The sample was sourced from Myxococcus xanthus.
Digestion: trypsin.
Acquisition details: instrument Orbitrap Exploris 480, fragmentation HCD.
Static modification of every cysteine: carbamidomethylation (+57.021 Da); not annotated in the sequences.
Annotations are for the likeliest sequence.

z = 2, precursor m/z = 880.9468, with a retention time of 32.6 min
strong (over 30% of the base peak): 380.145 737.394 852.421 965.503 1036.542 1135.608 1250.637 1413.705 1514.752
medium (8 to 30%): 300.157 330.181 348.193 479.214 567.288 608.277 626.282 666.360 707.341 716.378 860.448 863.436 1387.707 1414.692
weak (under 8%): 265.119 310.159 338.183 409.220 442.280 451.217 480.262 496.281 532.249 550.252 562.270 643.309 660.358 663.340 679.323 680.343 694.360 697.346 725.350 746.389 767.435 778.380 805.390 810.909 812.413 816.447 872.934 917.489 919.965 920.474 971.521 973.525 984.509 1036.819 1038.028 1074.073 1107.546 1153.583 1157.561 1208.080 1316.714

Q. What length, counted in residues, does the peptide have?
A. 16 amino acid residues.

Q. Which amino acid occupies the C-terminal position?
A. Arginine, i.e. R.

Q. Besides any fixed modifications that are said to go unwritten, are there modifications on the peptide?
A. No.

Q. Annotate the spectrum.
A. 265.119 = internal TY; 300.157 = internal ALD; 330.181 = b3-H2O; 338.183 = y2; 348.193 = b3; 380.145 = internal TYD; 409.220 = y3; 479.214 = internal VTYD; 480.262 = y4; 567.288 = y5; 608.277 = b5-H2O; 626.282 = b5; 666.360 = y6; 725.350 = b6; 737.394 = y7; 778.380 = b7-H2O; 852.421 = y8; 965.503 = y9; 1036.542 = y10; 1135.608 = y11; 1250.637 = y12; 1413.705 = y13; 1514.752 = y14

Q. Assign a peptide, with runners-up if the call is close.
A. FVTYDVALDAVSAAYR
Posterior probability: 99%

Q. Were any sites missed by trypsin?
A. Missed cleavages: none.

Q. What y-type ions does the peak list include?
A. y2, y3, y4, y5, y6, y7, y8, y9, y10, y11, y12, y13 and y14.

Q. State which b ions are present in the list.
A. b3, b5 and b6.

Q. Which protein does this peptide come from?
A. Glutathione S-transferase (BHS09_04480, A0AAE6FVZ4), residues 174 to 189; it is shared, with other genes numbering 1.